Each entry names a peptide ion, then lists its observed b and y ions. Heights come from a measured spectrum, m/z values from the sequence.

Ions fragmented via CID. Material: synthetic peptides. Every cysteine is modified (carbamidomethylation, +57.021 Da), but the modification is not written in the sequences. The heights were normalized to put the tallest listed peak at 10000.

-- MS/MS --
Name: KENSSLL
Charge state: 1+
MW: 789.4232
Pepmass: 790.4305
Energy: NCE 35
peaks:
258.145:700 "b2";
332.218:200 "y3";
372.188:600 "b3";
459.220:900 "b4";
533.293:500 "y5";
546.252:1801 "b5";
659.336:10000 "b6";
662.336:900 "y6"

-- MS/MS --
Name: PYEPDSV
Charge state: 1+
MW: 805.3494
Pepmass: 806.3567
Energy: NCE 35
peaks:
261.123:600 "b2";
320.145:200 "y3";
390.166:3799 "b3";
417.198:10000 "y4";
487.219:400 "b4";
546.241:1100 "y5";
602.246:3201 "b5";
689.278:9199 "b6";
709.304:200 "y6"

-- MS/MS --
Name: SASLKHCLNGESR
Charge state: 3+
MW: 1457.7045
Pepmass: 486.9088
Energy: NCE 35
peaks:
159.076:600 "b2";
175.119:200 "y1";
244.147:200 "b5²⁺";
246.108:500 "b3";
262.151:1801 "y2";
312.677:200 "b6²⁺";
338.175:100 "y6²⁺";
359.193:300 "b4";
391.194:200 "y3";
392.692:500 "b7²⁺";
418.190:800 "y7²⁺";
448.215:1801 "y4";
449.234:1899 "b8²⁺";
506.256:300 "b9²⁺";
550.767:1899 "y9²⁺";
562.258:3101 "y5";
599.288:1200 "b11²⁺";
607.309:2100 "y10²⁺";
624.346:400 "b6";
642.804:600 "b12²⁺";
650.825:10000 "y11²⁺";
675.342:800 "y6";
686.344:500 "y12²⁺";
835.373:400 "y7";
972.432:400 "y8"

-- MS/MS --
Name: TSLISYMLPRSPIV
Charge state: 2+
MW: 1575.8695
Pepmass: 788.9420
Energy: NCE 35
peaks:
328.223:200 "y3";
415.255:500 "y4";
502.287:100 "b5";
571.356:300 "y5";
638.360:200 "y11²⁺";
665.350:900 "b6";
668.409:10000 "y6";
673.860:400 "b12²⁺";
730.403:2200 "b13²⁺";
781.493:1000 "y7";
796.391:400 "b7";
909.475:2700 "b8";
912.534:1100 "y8";
1006.528:100 "b9";
1075.597:700 "y9";
1162.629:1200 "y10";
1249.661:500 "b11";
1275.713:100 "y11"